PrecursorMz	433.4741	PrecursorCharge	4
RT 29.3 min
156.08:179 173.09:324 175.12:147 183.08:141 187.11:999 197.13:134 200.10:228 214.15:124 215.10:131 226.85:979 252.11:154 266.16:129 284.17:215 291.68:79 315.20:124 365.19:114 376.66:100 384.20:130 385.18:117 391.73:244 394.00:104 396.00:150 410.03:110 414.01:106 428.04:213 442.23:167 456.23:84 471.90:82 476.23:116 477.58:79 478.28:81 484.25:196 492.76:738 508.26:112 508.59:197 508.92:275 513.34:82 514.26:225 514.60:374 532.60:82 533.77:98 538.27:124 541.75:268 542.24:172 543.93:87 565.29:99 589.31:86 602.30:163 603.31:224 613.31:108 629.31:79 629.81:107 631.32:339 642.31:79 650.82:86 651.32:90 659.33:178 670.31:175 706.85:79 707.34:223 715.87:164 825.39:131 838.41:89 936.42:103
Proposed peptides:
* TAQINHLQGHFAEHK - firm
Modifications: none
Elemental formula: C76H115N25O22
Intensity explained: 21%
Cleavages seen: 9 of 14
Protein match: Small ribosomal subunit protein uS15 (rpsO, Q8X9M2)
Protein's organism: Escherichia coli
Measured neutral mass: 1729.867 Da
Specificity: one end was not made by the enzyme
Residues the ladder does not order: T1-A2, L7-Q8, G9-H10, A12-E13, H14-K15
Ion assignments:
y(5) 631.32
b(2) 173.09
y(2) 284.17
y(4) 484.25
y(11)^2+ 659.33
y(12)^2+ 715.87
y(10)^2+ 602.30
y(7) 825.39
y(2)-H2O 266.16
INH internal 365.19
y(5)-H2O 613.31
y(9)^2+ 533.77
b(12)-NH3^2+ 651.32
INHL internal 478.28
y(12)^3+ 477.58

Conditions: The sample was prepared from Escherichia coli. The study asks how the T7 phage kinase (T7K, gene 0.7) counteracts bacterial defences, using phosphoproteomics of E. coli infected with wild-type T7 and kinase mutants, other phages, or carrying defence systems. The design includes uninfected controls, kinase knockout and catalytic-dead T7 mutants, time courses, and three biological replicates per infection state. The enzyme used for digestion was trypsin. Ions fragmented via HCD.